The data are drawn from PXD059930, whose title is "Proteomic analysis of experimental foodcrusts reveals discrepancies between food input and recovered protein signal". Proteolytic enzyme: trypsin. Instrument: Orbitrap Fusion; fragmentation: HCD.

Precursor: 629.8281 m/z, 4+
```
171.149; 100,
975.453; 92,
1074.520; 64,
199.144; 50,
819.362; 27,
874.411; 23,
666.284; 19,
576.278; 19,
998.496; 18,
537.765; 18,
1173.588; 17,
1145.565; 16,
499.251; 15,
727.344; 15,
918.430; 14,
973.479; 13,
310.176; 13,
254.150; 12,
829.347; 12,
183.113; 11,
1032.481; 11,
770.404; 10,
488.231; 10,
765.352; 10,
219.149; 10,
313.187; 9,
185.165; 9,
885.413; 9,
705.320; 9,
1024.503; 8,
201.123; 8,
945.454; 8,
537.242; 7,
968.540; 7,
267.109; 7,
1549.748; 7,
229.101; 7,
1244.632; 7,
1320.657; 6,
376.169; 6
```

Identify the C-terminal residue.
K (lysine).

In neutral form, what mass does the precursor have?
Applying (m/z − 1.00728) × 4 yields 2515.283 Da.

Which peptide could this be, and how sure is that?
VVISAPSKDAPMFVVGVNEHEYK, 99%

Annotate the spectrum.
a2 (171.149); y8 (975.453); y9 (1074.520); b2 (199.144); y6 (819.362); y4 (576.278); y9^2+ (537.765); y10 (1173.588); internal PSKDA (499.251); y7 (918.430); y2 (310.176); internal IS-18 (183.113); y8^2+ (488.231); internal PSK (313.187); y5 (705.320); internal IS (201.123); b10 (968.540); internal EH (267.109); internal PM (229.101); y11 (1320.657); internal PMF (376.169)

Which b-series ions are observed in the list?
b2 and b10.

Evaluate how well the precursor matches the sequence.
The m/z calculates to 629.8268, so the error is +2.1 ppm.